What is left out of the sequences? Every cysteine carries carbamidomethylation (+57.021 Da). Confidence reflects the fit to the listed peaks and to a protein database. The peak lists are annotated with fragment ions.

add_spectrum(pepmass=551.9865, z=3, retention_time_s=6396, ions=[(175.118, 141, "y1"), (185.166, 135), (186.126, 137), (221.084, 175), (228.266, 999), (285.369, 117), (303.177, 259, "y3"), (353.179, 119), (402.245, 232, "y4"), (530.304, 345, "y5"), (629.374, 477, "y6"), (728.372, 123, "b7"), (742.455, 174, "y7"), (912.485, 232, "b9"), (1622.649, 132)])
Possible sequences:
  LPDFTPGLAIVQVGAR, probability 0.90
Modifications: none; Error: +7.7 ppm; Share of listed intensity explained: 52%; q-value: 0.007

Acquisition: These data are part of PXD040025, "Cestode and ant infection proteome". Taxonomy: Temnothorax nylanderi. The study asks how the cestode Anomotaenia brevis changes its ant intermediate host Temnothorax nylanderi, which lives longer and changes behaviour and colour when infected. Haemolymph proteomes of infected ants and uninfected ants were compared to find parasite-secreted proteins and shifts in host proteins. Haemolymph in ammonium bicarbonate, reduced (DTT), alkylated (iodoacetamide), LysC/trypsin digested, C18 StageTip; nanoLC 50 cm C18, 90 min gradient, Orbitrap Exploris 480 Top20 DDA with HCD. Digestion protease: trypsin. Precursors were fragmented using HCD.